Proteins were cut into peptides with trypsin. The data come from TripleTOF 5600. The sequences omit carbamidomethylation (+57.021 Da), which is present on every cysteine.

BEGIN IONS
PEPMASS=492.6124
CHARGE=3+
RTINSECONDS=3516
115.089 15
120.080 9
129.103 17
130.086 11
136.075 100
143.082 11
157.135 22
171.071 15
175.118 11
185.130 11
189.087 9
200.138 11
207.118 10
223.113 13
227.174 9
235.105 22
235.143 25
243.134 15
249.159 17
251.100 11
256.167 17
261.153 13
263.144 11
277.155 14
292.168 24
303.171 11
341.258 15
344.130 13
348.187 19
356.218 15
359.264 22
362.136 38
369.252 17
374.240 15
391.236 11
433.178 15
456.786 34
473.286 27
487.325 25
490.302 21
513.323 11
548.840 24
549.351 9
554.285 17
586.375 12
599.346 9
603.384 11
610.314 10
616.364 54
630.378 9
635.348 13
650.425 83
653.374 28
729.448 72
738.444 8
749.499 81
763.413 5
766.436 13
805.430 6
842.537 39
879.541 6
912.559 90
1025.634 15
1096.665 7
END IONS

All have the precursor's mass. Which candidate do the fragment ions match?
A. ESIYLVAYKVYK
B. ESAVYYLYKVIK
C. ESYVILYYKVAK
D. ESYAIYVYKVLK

It's D: ESYAIYVYKVLK.

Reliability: almost certain
Annotation: 129.103 y(1)-H2O | 130.086 y(1)-NH3 | 136.075 imm Y | 157.135 int AI-CO | 185.130 int AI | 189.087 a(2) | 249.159 int IY-CO | 277.155 int IY | 292.168 int YK | 341.258 y(3)-H2O | 359.264 y(3) | 362.136 b(3)-H2O | 391.236 int VYK | 433.178 b(4)-H2O | 456.786 y(7)^2 | 490.302 int VYKV | 513.323 y(8)^2 | 548.840 y(9)^2 | 630.378 y(10)^2 | 650.425 y(5) | 749.499 y(6) | 912.559 y(7) | 1025.634 y(8) | 1096.665 y(9)
Apparently also in the isolation window: AALLELLNK [z=2] - 143.082 b(2) | 256.167 b(3) | 369.252 b(4) | 374.240 y(3) | 487.325 y(4) | 616.364 y(5) | 729.448 y(6) | 842.537 y(7)